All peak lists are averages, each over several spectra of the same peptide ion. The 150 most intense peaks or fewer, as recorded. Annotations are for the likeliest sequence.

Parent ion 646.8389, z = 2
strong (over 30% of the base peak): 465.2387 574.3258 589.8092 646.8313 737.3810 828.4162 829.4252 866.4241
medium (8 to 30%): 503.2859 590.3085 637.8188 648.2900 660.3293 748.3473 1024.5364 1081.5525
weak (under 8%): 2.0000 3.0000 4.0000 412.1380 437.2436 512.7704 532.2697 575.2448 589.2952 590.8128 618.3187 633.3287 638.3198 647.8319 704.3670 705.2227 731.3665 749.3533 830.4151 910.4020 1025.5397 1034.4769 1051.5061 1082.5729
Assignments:
532.2697,y5
589.2952,y6
660.3293,y7
731.3665,y8
828.4162,y9
1024.5364,y11
512.7704,y11++
1081.5525,y12
589.8092,y13++
618.3187,y14++
465.2387,b6
633.3287,b8
704.3670,b9
437.2436,a6
637.8188,p-H2O++
646.8313,p++
590.3085,y13++ iso1
590.8128,y13++ iso2
638.3198,p-H2O++ iso1
829.4252,y9 iso1
830.4151,y9 iso2
1025.5397,y11 iso1
1082.5729,y12 iso1
Peptide call: GGPGPVPAAGAGQTR (99%)
PTMs: none; Calculated mass: 1291.6633 Da; Bond coverage: 9 of 14

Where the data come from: Species sampled: Zea mays. Fragmentation was carried out by CID.